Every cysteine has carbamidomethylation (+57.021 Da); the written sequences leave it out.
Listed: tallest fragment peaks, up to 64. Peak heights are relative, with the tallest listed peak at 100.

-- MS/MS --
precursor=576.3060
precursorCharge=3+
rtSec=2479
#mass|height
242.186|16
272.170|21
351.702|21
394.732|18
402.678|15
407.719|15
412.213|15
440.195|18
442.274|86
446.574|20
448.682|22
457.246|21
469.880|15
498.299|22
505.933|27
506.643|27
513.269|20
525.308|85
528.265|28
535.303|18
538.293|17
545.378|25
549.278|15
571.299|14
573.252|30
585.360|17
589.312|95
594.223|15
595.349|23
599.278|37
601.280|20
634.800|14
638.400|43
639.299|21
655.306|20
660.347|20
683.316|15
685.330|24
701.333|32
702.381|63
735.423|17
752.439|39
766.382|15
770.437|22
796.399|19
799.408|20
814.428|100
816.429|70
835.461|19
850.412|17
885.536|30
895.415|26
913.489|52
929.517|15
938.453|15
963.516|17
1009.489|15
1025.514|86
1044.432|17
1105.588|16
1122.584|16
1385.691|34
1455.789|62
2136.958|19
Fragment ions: 272.170 = y2, 442.274 = y4, 589.312 = y5, 351.702 = y6^2+, 816.429 = y7, 913.489 = y8, 457.246 = y8^2+, 242.186 = b2, 814.428 = b7, 407.719 = b7^2+, 1025.514 = b9, 513.269 = b9^2+, 638.400 = y6-CH4SO, 752.439 = y7-CH4SO, 799.408 = y7-NH3, 549.278 = y10-NH3^2+, 595.349 = b5-H2O
Assignment: LKEELNSPNIM[+15.9949]AVPR
How sure: very high, 99%
Mods: oxidation on M11
Molecular formula: C74H127N21O24S
Calculated monoisotopic mass: 1725.9084 Da
Error: -7.0 ppm
Bonds covered: 7 of 14

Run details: The peptides come from proteins digested with trypsin. Mass spectrometer used: timsTOF Pro.